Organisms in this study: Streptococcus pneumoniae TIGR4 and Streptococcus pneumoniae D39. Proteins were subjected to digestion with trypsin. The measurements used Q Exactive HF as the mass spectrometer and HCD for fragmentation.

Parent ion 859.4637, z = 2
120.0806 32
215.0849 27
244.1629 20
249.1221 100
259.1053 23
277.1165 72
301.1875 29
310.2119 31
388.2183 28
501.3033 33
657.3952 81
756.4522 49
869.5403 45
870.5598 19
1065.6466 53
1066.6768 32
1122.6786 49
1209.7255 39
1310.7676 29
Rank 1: EFMTSGPVLVGVISGPK
Confidence in the match: 0.99
PTMs: none; Share of listed intensity explained: 90%; Cleavages seen: 12 of 16; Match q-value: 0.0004; Protein's organism: Streptococcus pneumoniae; Stretches of unproven order: E1-F2, P7-V8, G11-V12, P16-K17
Peak annotations:
| m/z | ion |
|---|---|
| 120.0806 | imm(F) |
| 244.1629 | y(2) |
| 249.1221 | a(2) |
| 259.1053 | b(2)-H2O |
| 277.1165 | b(2) |
| 301.1875 | y(3) |
| 310.2119 | int PVL |
| 388.2183 | y(4) |
| 501.3033 | y(5) |
| 657.3952 | y(7) |
| 756.4522 | y(8) |
| 869.5403 | y(9) |
| 1065.6466 | y(11) |
| 1122.6786 | y(12) |
| 1209.7255 | y(13) |
| 1310.7676 | y(14) |